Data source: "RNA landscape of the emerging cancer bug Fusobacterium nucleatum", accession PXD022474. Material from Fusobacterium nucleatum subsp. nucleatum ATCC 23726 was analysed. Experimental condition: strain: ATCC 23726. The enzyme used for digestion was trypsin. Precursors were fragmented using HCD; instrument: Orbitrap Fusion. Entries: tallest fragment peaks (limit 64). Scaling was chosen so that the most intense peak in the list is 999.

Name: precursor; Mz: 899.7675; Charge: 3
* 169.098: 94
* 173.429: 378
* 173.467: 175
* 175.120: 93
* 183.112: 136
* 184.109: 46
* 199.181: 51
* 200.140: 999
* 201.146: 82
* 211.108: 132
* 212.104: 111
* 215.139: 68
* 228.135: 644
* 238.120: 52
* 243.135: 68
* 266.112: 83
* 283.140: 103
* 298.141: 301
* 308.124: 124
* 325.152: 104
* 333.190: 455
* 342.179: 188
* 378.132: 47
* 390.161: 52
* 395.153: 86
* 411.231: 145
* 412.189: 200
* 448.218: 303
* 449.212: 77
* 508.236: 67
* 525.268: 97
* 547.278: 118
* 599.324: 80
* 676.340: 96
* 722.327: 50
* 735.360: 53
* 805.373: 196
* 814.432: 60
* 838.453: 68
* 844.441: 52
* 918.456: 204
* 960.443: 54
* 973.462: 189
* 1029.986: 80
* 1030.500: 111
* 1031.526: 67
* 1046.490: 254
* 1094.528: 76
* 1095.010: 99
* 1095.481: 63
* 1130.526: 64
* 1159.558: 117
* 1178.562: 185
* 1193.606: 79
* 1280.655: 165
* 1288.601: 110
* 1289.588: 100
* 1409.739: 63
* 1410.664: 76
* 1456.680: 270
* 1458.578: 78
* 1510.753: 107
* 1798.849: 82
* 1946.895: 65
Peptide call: NINPAEIFC[Carbamidomethyl]QTESFKIEEVN[Deamidated]GTR
ID confidence: secure
Next best: n/a
Modified residues: carbamidomethylation on C9 and deamidation on N20
Molecular formula: C116H181N31O41S
Monoisotopic mass: 2696.2752 Da
Precursor mass error: +2.0 ppm
Share of listed intensity explained: 60%
Protein's organism: Fusobacterium nucleatum
Observed mass: 2696.281 Da
Residues the ladder does not order: N1-I2, P4-A5, C9-Q10, F14-K15, G21-T22
Fragment matches:
- a2, 200.14
- b2, 228.14
- y3, 333.19
- y4, 448.22
- internal PAE, 298.14
- y8, 918.46
- y7, 805.37
- y16^2+, 973.46
- b3, 342.18
- y20^2+, 1178.56
- y11, 1280.66
- b2-NH3, 211.11
- y5, 547.28
- internal NP, 212.10
- b11, 1288.60
- y13, 1510.75
- b3-NH3, 325.15
- internal NPA, 283.14
- internal PA, 169.10
- y1, 175.12
- y15, 1798.85
- a2 isotope, 201.15
- y17^2+, 1029.99
- y10, 1193.61
- y18^2+, 1094.53
- internal EI, 243.14
- internal EI-CO, 215.14
- b7-NH3, 735.36
- internal NP-CO, 184.11